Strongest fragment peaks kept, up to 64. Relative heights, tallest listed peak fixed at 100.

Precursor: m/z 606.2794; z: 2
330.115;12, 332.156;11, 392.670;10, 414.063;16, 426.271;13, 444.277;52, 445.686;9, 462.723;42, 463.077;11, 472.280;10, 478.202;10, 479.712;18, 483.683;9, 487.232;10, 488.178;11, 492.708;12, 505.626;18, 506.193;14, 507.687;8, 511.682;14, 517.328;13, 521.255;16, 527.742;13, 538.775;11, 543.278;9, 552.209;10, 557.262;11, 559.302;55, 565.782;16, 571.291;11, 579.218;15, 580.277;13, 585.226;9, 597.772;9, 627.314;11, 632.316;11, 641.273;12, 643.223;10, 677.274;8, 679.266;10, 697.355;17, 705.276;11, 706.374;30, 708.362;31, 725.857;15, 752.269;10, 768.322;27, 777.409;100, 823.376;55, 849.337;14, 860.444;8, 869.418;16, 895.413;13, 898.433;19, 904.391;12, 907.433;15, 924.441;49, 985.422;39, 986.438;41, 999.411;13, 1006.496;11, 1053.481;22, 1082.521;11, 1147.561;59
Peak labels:
| m/z | ion |
|---|---|
| 444.277 | y_4 |
| 559.302 | y_5 +D |
| 706.374 | y_6 +F |
| 777.409 | y_7 +A |
| 924.441 | y_8 +M(+15.99) |
| 462.723 | y_8^2 |
| 1053.481 | y_9 +E |
| 506.193 | b_5 |
| 426.271 | y_4-H2O |
| 860.444 | y_8-CH4SO |
| 488.178 | b_5-H2O |
| 597.772 | precursor-NH3^2 |
Candidate sequences:
  TGEM(+15.99)AFDPTVK (0.99)
Elemental formula: C52H82N12O19S | Theoretical neutral mass: 1210.5540 Da | Intensity explained: 33% | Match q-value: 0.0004 | Order taken from the database: T1-G2, P8-K11

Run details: enzyme=trypsin. The instrument was timsTOF Pro.